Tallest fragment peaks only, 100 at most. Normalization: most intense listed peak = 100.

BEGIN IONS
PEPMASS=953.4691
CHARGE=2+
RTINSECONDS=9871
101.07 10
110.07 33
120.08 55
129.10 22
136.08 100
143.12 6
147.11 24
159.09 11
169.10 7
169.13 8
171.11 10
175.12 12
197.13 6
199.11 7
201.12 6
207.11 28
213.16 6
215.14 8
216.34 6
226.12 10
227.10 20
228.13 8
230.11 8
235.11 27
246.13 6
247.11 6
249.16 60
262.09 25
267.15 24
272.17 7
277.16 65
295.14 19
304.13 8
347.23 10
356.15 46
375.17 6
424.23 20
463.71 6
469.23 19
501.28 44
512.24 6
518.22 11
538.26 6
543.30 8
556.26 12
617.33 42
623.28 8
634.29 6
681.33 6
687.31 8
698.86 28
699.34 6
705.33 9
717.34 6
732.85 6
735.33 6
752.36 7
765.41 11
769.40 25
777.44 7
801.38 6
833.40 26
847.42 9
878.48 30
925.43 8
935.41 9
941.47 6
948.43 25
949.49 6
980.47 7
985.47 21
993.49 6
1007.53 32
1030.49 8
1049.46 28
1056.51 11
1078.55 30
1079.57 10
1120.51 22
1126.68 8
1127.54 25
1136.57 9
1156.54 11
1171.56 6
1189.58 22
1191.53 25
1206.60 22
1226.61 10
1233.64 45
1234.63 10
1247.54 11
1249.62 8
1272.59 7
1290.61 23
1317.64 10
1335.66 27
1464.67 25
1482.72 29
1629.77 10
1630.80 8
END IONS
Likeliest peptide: YIFFEQAETESTLSLK (prob. 90%)
Molecular formula: C88H132N18O29
Calculated mass: 1904.9408 Da
Precursor mass error: -9.0 ppm
Matched intensity: 33%
Bonds covered: 9 of 15
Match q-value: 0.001
Precursor neutral mass: 1904.924 Da
Stretches of unproven order: Y1-I2, E5-Q6, E10-L13, S14-L15
Identified fragments: 136.08 = imm. Y, 277.16 = b2, 249.16 = a2, 120.08 = imm. F, 1007.53 = y9, 878.48 = y8, 1078.55 = y10, 1482.72 = y13, 1335.66 = y12, 147.11 = y1, 1189.58 = y11-NH3, 129.10 = y1-H2O, 424.23 = b3, 101.07 = imm. Q, 1629.77 = y14, 1317.64 = y12-H2O, 347.23 = y3, 777.44 = y7

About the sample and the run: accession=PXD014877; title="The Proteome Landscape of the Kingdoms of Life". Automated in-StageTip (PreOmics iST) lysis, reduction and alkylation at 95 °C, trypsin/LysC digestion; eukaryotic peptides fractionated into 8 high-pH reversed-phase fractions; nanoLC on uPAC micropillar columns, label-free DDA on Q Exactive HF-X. Sample conditions: organism: Gallus gallus; fraction: high-pH fraction 7. The proteins were cleaved with trypsin. MS2 fragmentation method: HCD.